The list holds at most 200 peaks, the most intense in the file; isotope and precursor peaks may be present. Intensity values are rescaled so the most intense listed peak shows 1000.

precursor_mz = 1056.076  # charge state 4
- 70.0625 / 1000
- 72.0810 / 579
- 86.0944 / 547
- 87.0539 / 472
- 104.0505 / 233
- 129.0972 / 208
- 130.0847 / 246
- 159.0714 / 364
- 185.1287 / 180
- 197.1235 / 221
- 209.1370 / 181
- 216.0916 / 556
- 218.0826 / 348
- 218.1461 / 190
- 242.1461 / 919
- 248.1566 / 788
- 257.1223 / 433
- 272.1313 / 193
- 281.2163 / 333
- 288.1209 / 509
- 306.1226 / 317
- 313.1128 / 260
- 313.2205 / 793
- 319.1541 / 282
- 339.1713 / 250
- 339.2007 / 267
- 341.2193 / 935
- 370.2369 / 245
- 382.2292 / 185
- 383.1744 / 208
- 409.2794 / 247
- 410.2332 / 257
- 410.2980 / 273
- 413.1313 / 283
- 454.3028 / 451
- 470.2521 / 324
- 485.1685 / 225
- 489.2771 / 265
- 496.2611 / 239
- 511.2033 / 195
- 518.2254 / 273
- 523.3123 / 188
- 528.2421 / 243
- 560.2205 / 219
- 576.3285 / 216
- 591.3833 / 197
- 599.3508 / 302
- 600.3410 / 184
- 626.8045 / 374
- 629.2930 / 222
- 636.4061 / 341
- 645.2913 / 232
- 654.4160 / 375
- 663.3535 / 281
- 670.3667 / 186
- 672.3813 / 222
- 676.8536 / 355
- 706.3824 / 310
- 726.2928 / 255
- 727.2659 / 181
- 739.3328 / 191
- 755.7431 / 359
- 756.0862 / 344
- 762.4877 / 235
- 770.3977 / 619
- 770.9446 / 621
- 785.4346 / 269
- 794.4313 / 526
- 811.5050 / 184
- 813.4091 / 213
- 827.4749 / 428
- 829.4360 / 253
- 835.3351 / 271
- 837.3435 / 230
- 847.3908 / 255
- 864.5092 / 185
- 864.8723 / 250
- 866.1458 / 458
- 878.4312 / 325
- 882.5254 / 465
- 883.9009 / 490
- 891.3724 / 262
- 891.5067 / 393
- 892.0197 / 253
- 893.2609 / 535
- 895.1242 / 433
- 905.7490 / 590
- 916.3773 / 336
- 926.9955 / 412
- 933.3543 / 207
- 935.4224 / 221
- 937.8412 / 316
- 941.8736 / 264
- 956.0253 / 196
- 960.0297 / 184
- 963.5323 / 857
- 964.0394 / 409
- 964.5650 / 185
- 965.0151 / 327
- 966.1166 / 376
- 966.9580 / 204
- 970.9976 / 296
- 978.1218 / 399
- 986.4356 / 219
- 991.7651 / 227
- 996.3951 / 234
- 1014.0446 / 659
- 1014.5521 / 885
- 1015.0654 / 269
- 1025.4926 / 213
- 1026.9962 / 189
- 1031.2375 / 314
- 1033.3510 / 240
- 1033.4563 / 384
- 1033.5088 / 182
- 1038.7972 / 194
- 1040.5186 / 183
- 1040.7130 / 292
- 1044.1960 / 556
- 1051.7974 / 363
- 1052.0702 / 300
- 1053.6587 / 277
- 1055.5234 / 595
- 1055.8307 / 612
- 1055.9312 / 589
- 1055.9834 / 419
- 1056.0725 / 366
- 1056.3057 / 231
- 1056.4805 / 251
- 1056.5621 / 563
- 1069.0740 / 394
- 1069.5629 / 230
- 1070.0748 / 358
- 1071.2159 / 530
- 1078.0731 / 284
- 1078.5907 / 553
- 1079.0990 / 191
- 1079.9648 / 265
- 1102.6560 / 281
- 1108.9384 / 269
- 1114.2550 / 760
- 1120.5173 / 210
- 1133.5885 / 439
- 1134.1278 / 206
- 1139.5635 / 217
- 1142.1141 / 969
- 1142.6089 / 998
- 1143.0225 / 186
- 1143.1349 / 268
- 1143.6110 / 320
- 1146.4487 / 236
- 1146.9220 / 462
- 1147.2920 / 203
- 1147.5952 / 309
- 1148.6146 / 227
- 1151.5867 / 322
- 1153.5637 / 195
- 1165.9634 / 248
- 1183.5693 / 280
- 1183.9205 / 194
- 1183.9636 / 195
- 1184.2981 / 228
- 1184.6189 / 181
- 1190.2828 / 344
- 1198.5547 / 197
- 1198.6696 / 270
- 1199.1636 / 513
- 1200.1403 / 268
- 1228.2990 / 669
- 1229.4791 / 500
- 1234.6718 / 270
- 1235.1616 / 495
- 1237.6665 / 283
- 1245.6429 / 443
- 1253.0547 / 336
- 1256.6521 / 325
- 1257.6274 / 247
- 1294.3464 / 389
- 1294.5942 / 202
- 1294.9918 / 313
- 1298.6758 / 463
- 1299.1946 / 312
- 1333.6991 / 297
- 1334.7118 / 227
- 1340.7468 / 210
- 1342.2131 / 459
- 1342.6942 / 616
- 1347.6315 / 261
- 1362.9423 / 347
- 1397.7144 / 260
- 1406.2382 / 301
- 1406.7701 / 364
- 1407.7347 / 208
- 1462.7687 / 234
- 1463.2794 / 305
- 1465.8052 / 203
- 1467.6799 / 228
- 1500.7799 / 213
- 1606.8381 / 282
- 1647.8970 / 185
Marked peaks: immonium P (70.0625), immonium V (72.0810), immonium L/I (86.0944), immonium N (87.0539), immonium M (104.0505), y1-17 (130.0847), b2 (185.1287), b3 (242.1461), y2 (248.1566), int SEA (288.1209), a4 (313.2205), b4 (341.2193), b5 (454.3028), b6-18 (523.3123), b7-18 (636.4061), b7 (654.4160), y14(2+) (770.9446), y15(2+) (827.4749), b9-18 (864.5092), y24(3+) (866.1458), b9 (882.5254), y16(2+) (891.5067), y26(3+) (937.8412), y18(2+) (963.5323), y18(2+) isotope (964.0394), y19(2+) (1014.0446), y19(2+) isotope (1014.5521), prec-17(4+) (1051.7974), y20-18(2+) (1069.0740), y20(2+) (1078.0731), y10 (1102.6560), y21-17(2+) (1133.5885), y21(2+) (1142.1141), y21(2+) isotope (1142.6089), y32(3+) (1146.9220), y22(2+) (1198.6696), y22(2+) isotope (1199.1636), y35(3+) (1256.6521), y36(3+) (1294.3464), y24(2+) (1298.6758), y25-17(2+) (1333.6991), y25(2+) (1342.2131), y26-17(2+) (1397.7144), y26(2+) (1406.2382), prec(3+) (1407.7347), y27(2+) (1462.7687), y27(2+) isotope (1463.2794)
Peptide: IAGVLSLEVEDGNLQSEALQQTGSQLAMHVVAAKPQFLTK, fairly high
Mods: none
Backbone bonds with an ion: 21 of 39
Protein: Elongation factor Ts, mitochondrial (EFTS, W9S906)
Position in protein: 257-296
Observed mass: 4220.275 Da

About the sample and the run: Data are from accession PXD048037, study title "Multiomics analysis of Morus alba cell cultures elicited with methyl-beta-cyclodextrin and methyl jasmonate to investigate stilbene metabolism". Species: Morus alba. The sample: material: suspension culture cells; extract: total protein, phenol extraction, tryptic digest; treatment: control (unelicited); time: 24 h. Enzymatic digestion was performed using trypsin. MS/MS on 6550 iFunnel Q-TOF LC/MS, fragmentation by CID.